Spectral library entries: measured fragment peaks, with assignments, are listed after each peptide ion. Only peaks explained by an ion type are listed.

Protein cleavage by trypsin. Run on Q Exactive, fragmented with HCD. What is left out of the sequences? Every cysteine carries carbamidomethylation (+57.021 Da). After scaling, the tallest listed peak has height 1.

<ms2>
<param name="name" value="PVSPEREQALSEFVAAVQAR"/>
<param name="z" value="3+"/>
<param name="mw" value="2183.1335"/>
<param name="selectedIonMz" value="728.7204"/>
<mass>169.1337 175.1195 187.1076 197.1287 217.0823 246.1558 284.1608 364.1522 374.2152 462.2320 473.2837 497.7519 544.3216 554.2933 588.8044 597.8119 615.3580 653.3255 662.3325 714.4266 726.8597 735.8654 861.4968 923.4511 950.9969 985.5010 990.5377 1044.0457 1044.5490 1077.5669 1107.5763 1194.6116 1323.6589</mass>
<height>0.58 0.10 0.04 0.34 0.06 0.06 0.22 0.07 0.10 0.05 0.18 0.16 0.38 0.13 0.07 0.09 1.00 0.20 0.27 0.48 0.04 0.16 0.31 0.05 0.34 0.04 0.13 0.13 0.18 0.26 0.14 0.05 0.15</height>
<annotation>"a2" "y1" "int VS" "b2" "int SE" "y2" "b3" "int SEF" "y3" "b8 2+" "y4" "b9 2+" "y5" "b10 2+" "b11-H2O 2+" "b11 2+" "y6" "b12-H2O 2+" "b12 2+" "y7" "b13-H2O 2+" "b13 2+" "y8" "b8" "y17 2+" "y18-H2O 2+" "y9" "y19 2+" "y19 2+ iso1" "y10" "b10" "b11" "b12"</annotation>
</ms2>
Chance of being right: 99%